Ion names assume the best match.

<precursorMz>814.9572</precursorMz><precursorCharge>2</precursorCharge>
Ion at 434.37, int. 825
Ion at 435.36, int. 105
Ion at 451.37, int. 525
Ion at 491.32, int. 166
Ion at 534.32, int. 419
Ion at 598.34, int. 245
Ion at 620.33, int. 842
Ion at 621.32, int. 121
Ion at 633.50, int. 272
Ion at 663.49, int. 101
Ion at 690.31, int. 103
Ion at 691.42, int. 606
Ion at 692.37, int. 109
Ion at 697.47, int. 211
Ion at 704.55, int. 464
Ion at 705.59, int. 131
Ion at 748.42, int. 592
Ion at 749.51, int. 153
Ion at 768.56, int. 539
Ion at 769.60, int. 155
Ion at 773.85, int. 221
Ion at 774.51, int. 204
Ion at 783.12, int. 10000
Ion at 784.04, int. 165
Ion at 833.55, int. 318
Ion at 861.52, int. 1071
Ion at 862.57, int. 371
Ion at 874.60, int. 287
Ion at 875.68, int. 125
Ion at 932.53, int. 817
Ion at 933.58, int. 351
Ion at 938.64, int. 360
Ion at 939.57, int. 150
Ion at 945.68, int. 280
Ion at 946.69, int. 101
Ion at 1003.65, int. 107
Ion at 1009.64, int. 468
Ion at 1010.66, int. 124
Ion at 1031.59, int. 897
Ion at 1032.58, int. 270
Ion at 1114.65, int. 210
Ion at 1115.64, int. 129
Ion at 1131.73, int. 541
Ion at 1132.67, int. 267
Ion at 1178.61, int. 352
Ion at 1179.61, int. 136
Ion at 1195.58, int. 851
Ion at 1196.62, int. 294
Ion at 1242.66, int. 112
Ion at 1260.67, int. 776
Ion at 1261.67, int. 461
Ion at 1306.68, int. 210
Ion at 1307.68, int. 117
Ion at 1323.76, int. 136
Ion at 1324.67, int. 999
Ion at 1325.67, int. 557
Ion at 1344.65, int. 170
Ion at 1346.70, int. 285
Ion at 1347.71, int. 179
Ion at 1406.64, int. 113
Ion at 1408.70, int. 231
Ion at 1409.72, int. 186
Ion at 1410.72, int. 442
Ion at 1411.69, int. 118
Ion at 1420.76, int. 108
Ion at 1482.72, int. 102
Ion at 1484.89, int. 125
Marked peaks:
434.37 → b1 or y1-NH3
451.37 → y1
620.33 → b3
621.32 → b3 13C
691.42 → b4
692.37 → b4 13C
697.47 → y3
748.42 → b5
749.51 → b5 13C
768.56 → y4
769.60 → y4 13C
833.55 → a6
861.52 → b6
862.57 → b6 13C
932.53 → b7
933.58 → b7 13C
938.64 → y6
939.57 → y6 13C
1009.64 → y7
1010.66 → y7 13C
1031.59 → b8
1032.58 → b8 13C
1178.61 → b9
1179.61 → b9 13C
1195.58 → y9
1196.62 → y9 13C
Assignment: [iTRAQ8plex]-EGEAGIAVM[Oxidation]K[iTRAQ8plex] (confident)
Modified residues: an iTRAQ 8-plex tag on the N-terminus, oxidation on M9 and an iTRAQ 8-plex tag on K10
Molecular formula: C56[13C]14H121N17[15N]2O22S
Calculated mass: 1627.9065 Da
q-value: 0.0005
Stretches of unproven order: G2-E3

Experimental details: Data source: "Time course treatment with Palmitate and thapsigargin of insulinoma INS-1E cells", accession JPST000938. Source organism: Rattus rattus. Digested with trypsin. The instrument in this experiment was LTQ Orbitrap Velos; ions were fragmented by CID. Fragments were measured at unit resolution, so match them within 0.5 m/z.